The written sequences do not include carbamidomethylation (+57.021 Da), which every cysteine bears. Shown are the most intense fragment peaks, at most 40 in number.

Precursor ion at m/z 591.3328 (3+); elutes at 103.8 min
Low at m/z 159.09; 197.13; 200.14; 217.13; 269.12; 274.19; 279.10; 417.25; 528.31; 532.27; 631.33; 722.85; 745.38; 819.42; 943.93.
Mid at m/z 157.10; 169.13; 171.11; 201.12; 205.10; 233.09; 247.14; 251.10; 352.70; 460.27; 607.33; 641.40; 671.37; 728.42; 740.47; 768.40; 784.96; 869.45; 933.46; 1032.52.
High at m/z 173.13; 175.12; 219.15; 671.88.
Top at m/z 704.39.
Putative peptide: LKGQTLVVNDPFWVR, 0.99
Modifications: none
Monoisotopic mass: 1770.9781 Da
Share of listed intensity explained: 39%
From protein: Glutathione synthetase (gshB, Q5LWE1)
Species: Ruegeria pomeroyi
Order taken from the database: L1-T5
Annotated peaks: imm. W = 159.09, y1 = 175.12, y2 = 274.19, y5^2 = 352.70, y3 = 460.27, b5 = 528.31, y4 = 607.33, b6 = 641.40, y5 = 704.39, b7 = 740.47, y6 = 819.42, y7 = 933.46, y8 = 1032.52
Probably co-isolated: MPVFDEAITHVDLER/3 at m/z 591.29, with y3 = 417.25, y4 = 532.27, y6 = 768.40, y7 = 869.45

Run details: Organisms in this study: Alteromonas macleodii and Ruegeria pomeroyi DSS-3. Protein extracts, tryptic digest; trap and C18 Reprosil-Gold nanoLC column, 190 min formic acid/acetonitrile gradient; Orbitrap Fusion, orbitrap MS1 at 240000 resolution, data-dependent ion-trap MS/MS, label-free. The sample: strain: DSS-3; material: cells; medium: acetate. Protein digestion was performed with trypsin. Instrument | Orbitrap Fusion.